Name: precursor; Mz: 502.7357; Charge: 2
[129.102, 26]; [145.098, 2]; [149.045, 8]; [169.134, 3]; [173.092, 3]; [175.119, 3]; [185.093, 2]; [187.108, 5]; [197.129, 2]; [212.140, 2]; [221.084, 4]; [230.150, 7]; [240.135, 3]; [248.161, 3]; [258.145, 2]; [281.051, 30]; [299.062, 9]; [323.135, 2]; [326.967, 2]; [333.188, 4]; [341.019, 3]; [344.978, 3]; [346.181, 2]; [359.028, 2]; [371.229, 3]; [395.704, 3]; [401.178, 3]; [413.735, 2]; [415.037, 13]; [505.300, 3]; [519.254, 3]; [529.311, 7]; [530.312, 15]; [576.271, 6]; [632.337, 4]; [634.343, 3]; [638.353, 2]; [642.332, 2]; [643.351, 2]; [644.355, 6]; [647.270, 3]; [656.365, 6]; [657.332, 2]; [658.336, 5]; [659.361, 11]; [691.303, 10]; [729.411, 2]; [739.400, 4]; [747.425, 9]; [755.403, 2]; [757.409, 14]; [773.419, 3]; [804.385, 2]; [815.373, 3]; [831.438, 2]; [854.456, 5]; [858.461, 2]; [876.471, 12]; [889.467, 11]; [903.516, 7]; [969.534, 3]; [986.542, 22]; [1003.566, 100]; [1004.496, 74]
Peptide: EAIDSAENR
Confidence: medium, 80%
Other contenders: another sequence or form, very low, 20%
Interpreted peaks: 173.092: a2, 175.119: y1, 401.178: y3-NH3, 576.271: y5, 691.303: y6, 804.385: y7
Looks chimeric with: KEIEGVTKT [z=2] - 248.161: y2, 258.145: b2, 371.229: b3, 505.300: y5, 634.343: y6, 656.365: b6, 747.425: y7, 757.409: b7, 876.471: y8

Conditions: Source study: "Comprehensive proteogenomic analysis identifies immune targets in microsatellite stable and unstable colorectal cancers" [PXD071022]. Organism(s): Homo sapiens. Sample conditions: material: primary tumor tissue (colon); clinical group: colorectal adenocarcinoma; extract: HLA class I peptides (W6/32 immunoprecipitation). Enzyme: none (no digestion step). The instrument in this experiment was Orbitrap Ascend.